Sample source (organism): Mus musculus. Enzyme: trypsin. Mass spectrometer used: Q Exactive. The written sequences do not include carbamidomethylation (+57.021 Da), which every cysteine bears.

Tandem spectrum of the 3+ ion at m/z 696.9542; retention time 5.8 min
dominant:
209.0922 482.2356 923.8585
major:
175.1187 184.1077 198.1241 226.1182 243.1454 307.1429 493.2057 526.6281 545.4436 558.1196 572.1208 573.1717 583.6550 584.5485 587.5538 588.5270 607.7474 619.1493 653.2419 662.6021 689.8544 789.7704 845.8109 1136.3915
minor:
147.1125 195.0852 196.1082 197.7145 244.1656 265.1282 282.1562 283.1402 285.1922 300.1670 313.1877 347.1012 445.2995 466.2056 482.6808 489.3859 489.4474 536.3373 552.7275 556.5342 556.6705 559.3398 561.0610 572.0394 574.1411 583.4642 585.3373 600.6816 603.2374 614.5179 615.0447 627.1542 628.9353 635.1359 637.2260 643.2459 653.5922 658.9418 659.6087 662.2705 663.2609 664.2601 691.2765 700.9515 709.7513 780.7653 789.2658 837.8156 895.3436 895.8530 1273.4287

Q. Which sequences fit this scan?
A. NKGVLCSGHGECHCGECK
How sure: near certain, 99%

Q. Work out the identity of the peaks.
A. y1 at 147.11, b2-NH3 at 226.12, b2 at 243.15, b3-H2O at 282.16, b3-NH3 at 283.14, internal KGV at 285.19, b3 at 300.17, y2 at 307.14, internal GEC at 347.10, y4 at 493.21, y10 2+ at 637.23, y5 at 653.24, y17 3+ at 658.94, precursor-NH3 3+ at 691.28, y13-NH3 2+ at 780.77, y13 2+ at 789.27, y13 2+ isotope at 789.77, y14 2+ at 845.81, y15 2+ at 895.34, y15 2+ isotope at 895.85, y16 2+ at 923.86, y9 at 1136.39, y10 at 1273.43